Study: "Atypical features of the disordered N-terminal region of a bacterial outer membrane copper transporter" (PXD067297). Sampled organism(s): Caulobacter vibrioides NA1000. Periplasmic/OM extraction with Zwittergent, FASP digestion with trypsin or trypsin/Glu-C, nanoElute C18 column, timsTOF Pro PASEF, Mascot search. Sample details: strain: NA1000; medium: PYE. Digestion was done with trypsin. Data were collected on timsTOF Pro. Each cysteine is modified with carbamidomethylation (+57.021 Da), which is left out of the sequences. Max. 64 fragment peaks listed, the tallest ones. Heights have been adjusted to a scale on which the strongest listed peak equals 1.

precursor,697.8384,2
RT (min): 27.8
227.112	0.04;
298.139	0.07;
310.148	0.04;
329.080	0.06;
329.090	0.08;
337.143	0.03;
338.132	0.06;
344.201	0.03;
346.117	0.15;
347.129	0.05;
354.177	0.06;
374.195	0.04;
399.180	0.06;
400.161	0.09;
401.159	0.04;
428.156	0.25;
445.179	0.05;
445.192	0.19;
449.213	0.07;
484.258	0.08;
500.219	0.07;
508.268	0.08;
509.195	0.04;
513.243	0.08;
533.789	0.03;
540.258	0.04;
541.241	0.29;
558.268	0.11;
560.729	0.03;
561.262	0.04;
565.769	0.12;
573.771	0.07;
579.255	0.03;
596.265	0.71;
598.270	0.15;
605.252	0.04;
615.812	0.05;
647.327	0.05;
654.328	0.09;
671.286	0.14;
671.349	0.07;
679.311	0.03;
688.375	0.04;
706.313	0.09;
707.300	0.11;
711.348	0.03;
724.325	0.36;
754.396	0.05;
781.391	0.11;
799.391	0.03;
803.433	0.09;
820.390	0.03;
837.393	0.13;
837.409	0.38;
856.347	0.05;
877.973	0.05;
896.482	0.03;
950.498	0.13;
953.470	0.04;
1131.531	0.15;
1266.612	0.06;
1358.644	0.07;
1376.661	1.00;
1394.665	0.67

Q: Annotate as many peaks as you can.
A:
329.09	b3-17
346.12	b3
428.16	b4-17
445.19	b4
449.21	internal PHDV
508.27	b9-18^2
540.26	b5-18
541.24	b5-17
558.27	b5
565.77	b10-18^2
596.27	y5
654.33	b6-17
671.35	b6
706.31	y6-18
707.30	y6-17
724.33	y6
781.39	b7-18
820.39	y7-17
837.41	y7
950.50	y8
1131.53	b10-17
1266.61	y11
1394.67	p

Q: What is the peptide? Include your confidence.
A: QGCVILQPHDVE
Probability correct: 99%